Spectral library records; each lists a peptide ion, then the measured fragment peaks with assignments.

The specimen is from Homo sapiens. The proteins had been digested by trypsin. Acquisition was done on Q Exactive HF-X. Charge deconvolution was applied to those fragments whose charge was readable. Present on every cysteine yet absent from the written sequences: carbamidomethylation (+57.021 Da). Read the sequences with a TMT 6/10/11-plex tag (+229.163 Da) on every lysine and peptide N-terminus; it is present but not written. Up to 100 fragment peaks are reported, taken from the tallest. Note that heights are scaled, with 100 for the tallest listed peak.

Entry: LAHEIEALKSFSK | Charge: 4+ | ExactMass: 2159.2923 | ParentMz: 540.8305
|m/z (Th)|Relative intensity|label|
|-----|-----|-----|
|102.055|20|imm(E)|
|110.072|63|imm(H)|
|119.082|2||
|120.081|18|imm(F)|
|136.076|4||
|173.092|1|int. EA-CO|
|173.150|3||
|175.119|6||
|175.157|1||
|176.160|3||
|186.153|1||
|188.160|3||
|197.129|4||
|201.088|2|int. EA|
|207.113|1||
|209.104|1|int. AH|
|214.380|2||
|214.390|2||
|215.140|8|int. EI-CO|
|217.098|1||
|230.171|65|intact tag|
|243.135|4|int. EI|
|247.197|1||
|248.181|3||
|267.110|2|int. HE|
|301.245|2||
|313.244|2||
|314.172|2|int. IEA|
|315.260|10|a1+|
|329.239|5||
|330.271|3||
|331.219|2||
|343.255|23|b1+|
|376.277|22|y1+|
|377.241|2||
|378.244|3||
|386.261|4||
|386.297|7|a2+|
|414.293|86|b2+|
|433.299|3||
|442.324|14||
|459.314|1||
|461.765|5|b6++|
|463.309|18|y2+|
|473.329|2||
|477.325|8||
|478.287|8||
|488.779|2||
|497.785|2||
|507.362|3||
|513.395|2||
|523.357|41|a3+|
|545.313|2||
|551.352|100|b3+|
|560.363|3||
|563.375|2||
|591.372|12||
|593.318|2||
|601.404|1||
|610.378|7|y3+|
|618.383|1||
|652.400|20|a4+|
|661.409|3||
|671.431|4|int. EALK|
|680.395|86|b4+|
|697.411|20|y4+|
|710.444|1||
|738.442|5||
|747.474|5||
|758.464|1||
|765.484|10|a5+|
|784.517|1||
|793.479|13|b5+|
|807.462|3||
|825.469|2||
|833.403|1||
|894.528|2|a6+|
|897.544|4||
|900.551|2||
|904.511|1|b6-H2O+|
|922.522|2|b6+|
|923.525|8||
|1010.630|2||
|1012.638|3||
|1054.669|22|y5+|
|1082.669|9||
|1167.753|14|y6+|
|1185.724|2||
|1195.699|2||
|1211.710|14||
|1238.791|31|y7+|
|1297.640|1||
|1324.794|5||
|1349.824|7|y8-H2O+|
|1367.834|36|y8+|
|1476.797|2||
|1480.918|16|y9+|
|1592.956|2||
|1603.006|2||
|1609.962|4|y10+|
$$$$
Probability correct: 99%

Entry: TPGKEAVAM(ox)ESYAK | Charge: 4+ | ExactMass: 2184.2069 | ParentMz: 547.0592
|m/z (Th)|Relative intensity|label|
|-----|-----|-----|
|101.071|3||
|102.055|8|imm(E)|
|104.053|3|imm(M)|
|110.071|22||
|120.081|16||
|133.043|5||
|136.076|39|imm(Y)|
|138.055|6||
|155.082|3|int. PG|
|155.126|3||
|158.093|3||
|158.136|3||
|171.077|3||
|173.150|9||
|175.119|13||
|175.157|3||
|176.160|5||
|179.049|3||
|186.153|4||
|188.160|5||
|207.113|3||
|214.379|3||
|214.388|5||
|219.081|4|int. AM(ox)|
|223.108|7||
|230.171|79|intact tag|
|248.070|3||
|248.182|6||
|259.076|3|int. M(ox)E-H2O|
|277.087|5|int. M(ox)E|
|287.193|5||
|301.244|4||
|303.224|6|a1+|
|313.244|3||
|315.260|4||
|317.203|3||
|330.271|4||
|331.219|19|b1+|
|343.255|4||
|375.236|3||
|376.277|55|y1+|
|386.260|3||
|433.298|19||
|434.228|4||
|435.627|3||
|447.314|75|y2+|
|455.320|3||
|456.741|3||
|457.299|3|a3+|
|471.313|3||
|473.330|4||
|515.347|8||
|515.838|20||
|538.342|7||
|608.329|3||
|610.378|36|y3+|
|631.345|4||
|697.410|15|y4+|
|712.360|16||
|712.421|3|int. PGKEA|
|719.432|2||
|782.436|3||
|797.450|6||
|811.488|3|int. PGKEAV|
|825.442|5||
|842.551|14|b4+|
|875.546|2||
|894.465|9||
|895.523|3||
|936.549|6||
|938.553|8||
|943.595|5|a5+|
|971.595|52|b5+|
|1014.637|18|a6+|
|1028.598|5||
|1042.632|100|b6+|
|1058.582|7||
|1063.762|12||
|1093.673|58||
|1113.706|31|a7+|
|1141.701|82|b7+|
|1172.672|4||
|1184.743|7|a8+|
|1212.739|73|b8+|
|1295.775|14|b9-CH4SO+|
|1312.802|4||
|1359.774|12|b9+|
|1397.825|4||
|1425.823|6||
|1433.911|5||
|1440.798|3||
|1461.906|10||
|1483.865|3||
|1488.824|3|b10+|
|1493.840|7||
|1574.995|3||
|1690.023|3||
|1772.085|3||
|1966.187|3||
|2122.306|2||
$$$$
Probability correct: 99%

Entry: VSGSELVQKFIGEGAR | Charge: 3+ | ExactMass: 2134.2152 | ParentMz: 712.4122
|m/z (Th)|Relative intensity|label|
|-----|-----|-----|
|101.071|3|imm(Q)|
|102.055|4|imm(E)|
|110.072|10||
|112.087|4|imm(R-NH3)|
|116.071|2||
|120.081|12|imm(F)|
|133.043|2||
|136.076|7||
|155.126|3||
|156.124|2||
|157.109|1|y1-H2O+|
|158.093|7|y1-NH3+|
|158.130|2||
|159.092|2||
|169.134|3||
|173.129|1||
|173.150|5||
|175.119|23|y1+|
|176.160|3||
|183.113|2||
|183.150|2||
|186.153|4||
|187.072|1||
|188.160|4||
|197.129|2||
|201.124|5||
|213.087|1||
|217.134|2||
|228.135|1||
|229.119|2||
|229.130|1|y2-NH3+|
|229.168|1||
|230.171|75|intact tag|
|248.182|5||
|286.152|4|y3-NH3+|
|301.244|15|a1+|
|303.178|18|y3+|
|312.157|3||
|313.244|3||
|329.240|16|b1+|
|330.271|1||
|343.126|2||
|367.235|2||
|376.277|8||
|386.260|2||
|395.229|2||
|416.272|4|b2+|
|432.221|2|y4+|
|472.216|3|y5-NH3+|
|473.292|3|b3+|
|473.330|7||
|477.324|3||
|486.324|2||
|489.243|9|y5+|
|533.332|2||
|560.325|4|b4+|
|564.357|3||
|602.327|5|y6+|
|661.372|3|a5+|
|689.369|21|b5+|
|749.397|7|y7+|
|774.458|1|a6+|
|802.453|13|b6+|
|884.512|1||
|901.522|3|b7+|
|902.526|5||
|1029.578|4|b8+|
|1046.609|3||
|1106.655|7|y8+|
|1113.705|7||
|1177.669|1||
|1217.693|3|y9-NH3+|
|1234.712|10|y9+|
|1333.781|6|y10+|
|1358.844|4|a9+|
|1386.840|12|b9+|
|1446.867|6|y11+|
|1505.911|5|a10+|
|1533.908|9|b10+|
|1563.899|1||
|1565.848|2||
|1618.996|1|a11+|
|1646.992|3|b11+|
|1649.871|3||
|1651.879|6||
|1705.019|2||
|1719.964|3|y14+|
|1789.978|1|y15-NH3+|
|1807.998|19||
|1821.977|7||
|1824.996|4||
|1826.988|7||
|1833.060|4|b13+|
|1891.083|4||
|1907.065|7||
|1963.093|14||
|1978.103|19||
|1980.110|56||
|2118.212|6||
|2136.231|100||
$$$$
Probability correct: 99%

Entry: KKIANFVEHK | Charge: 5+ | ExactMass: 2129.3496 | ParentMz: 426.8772
|m/z (Th)|Relative intensity|label|
|-----|-----|-----|
|102.055|5|imm(E)|
|110.072|27|imm(H)|
|120.081|26|imm(F)|
|136.076|4||
|156.077|2||
|175.119|2||
|188.160|1||
|221.104|2||
|230.171|22|intact tag|
|248.167|1||
|248.181|3||
|249.099|2|int. EH-H2O|
|267.110|1|int. EH|
|313.246|1||
|330.271|1||
|376.277|29|y1+|
|386.261|2||
|430.287|2||
|513.336|29|y2+|
|559.434|1|a1+|
|587.429|1|b1+|
|624.368|8|y3-H2O+|
|642.379|8|y3+|
|733.536|3||
|916.692|2|a2+|
|944.688|4|b2+|
|971.684|1||
|1029.777|5|a3+|
|1057.773|6|b3+|
|1085.727|5||
|1088.735|3||
|1100.815|2|a4+|
|1128.812|22|b4+|
|1198.865|1||
|1204.802|8||
|1206.807|2||
|1214.858|18|a5+|
|1225.864|6||
|1233.801|6||
|1242.853|100|b5+|
|1278.726|1||
|1306.878|1||
|1333.876|2||
|1344.906|1||
|1361.927|55|a6+|
|1389.922|37|b6+|
|1460.995|4|a7+|
|1461.912|2||
|1488.991|5|b7+|
|1583.938|1||
|1619.039|4||
|1705.900|1||
|1706.115|3||
|1773.106|1||
|1973.238|2||
|1976.245|1||
$$$$
Probability correct: 99%

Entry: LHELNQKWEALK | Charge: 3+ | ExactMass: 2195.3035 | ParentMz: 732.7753
|m/z (Th)|Relative intensity|label|
|-----|-----|-----|
|101.071|2|imm(Q)|
|102.055|1|imm(E)|
|104.053|1||
|110.071|18|imm(H)|
|120.081|5||
|133.043|2||
|136.076|7||
|155.082|1||
|155.126|5||
|156.124|5||
|157.133|3||
|158.093|2||
|158.130|3||
|158.137|5||
|159.092|2|imm(W)|
|173.150|8||
|175.119|7||
|175.157|4||
|176.160|6||
|186.153|4||
|188.160|6||
|215.592|1||
|226.119|1||
|229.167|1||
|230.171|100|intact tag|
|239.114|2||
|248.181|8||
|249.099|1||
|267.109|5||
|313.245|3||
|315.260|17|a1+|
|330.271|2||
|343.255|25|b1+|
|362.182|2|int. HEL-H2O|
|376.277|25|y1+|
|380.194|1|int. HEL|
|452.319|4|a2+|
|458.282|6||
|480.314|10|b2+|
|489.361|7|y2+|
|515.303|4||
|551.374|1||
|560.398|13|y3+|
|581.362|3|a3+|
|609.357|12|b3+|
|671.426|1|y4-H2O+|
|673.446|4||
|689.442|9|y4+|
|722.437|6|b4+|
|727.108|1|p-NH3+++|
|744.485|2||
|793.466|3||
|836.484|4|b5+|
|875.521|10|y5+|
|936.549|1|a6+|
|964.544|3|b6+|
|981.569|2||
|1008.560|3||
|1016.523|1||
|1076.660|1||
|1141.649|1||
|1164.676|2||
|1167.686|1||
|1232.780|5|y6+|
|1240.678|2||
|1293.809|4|a7+|
|1320.769|1||
|1321.803|8|b7+|
|1360.840|3|y7+|
|1387.748|2||
|1430.838|2||
|1433.847|1||
|1457.853|1|y8-NH3+|
|1475.885|5||
|1479.797|2||
|1480.890|3||
|1507.884|3|b8+|
|1573.993|9||
|1587.967|9|y9+|
|1609.936|3||
|1636.929|8|b9+|
|1664.916|1||
|1697.946|3||
|1699.983|3|y10-NH3+|
|1707.963|6|b10+|
|1718.013|8||
|1812.029|1||
|1822.057|3||
|1837.054|1|y11-NH3+|
|1855.073|13||
|1865.035|1||
|1882.063|4||
|1887.082|2||
|1888.076|3||
|1967.154|3||
|2022.170|5||
|2025.182|4||
|2039.192|17||
|2041.196|36||
|2179.292|5||
$$$$
Probability correct: 99%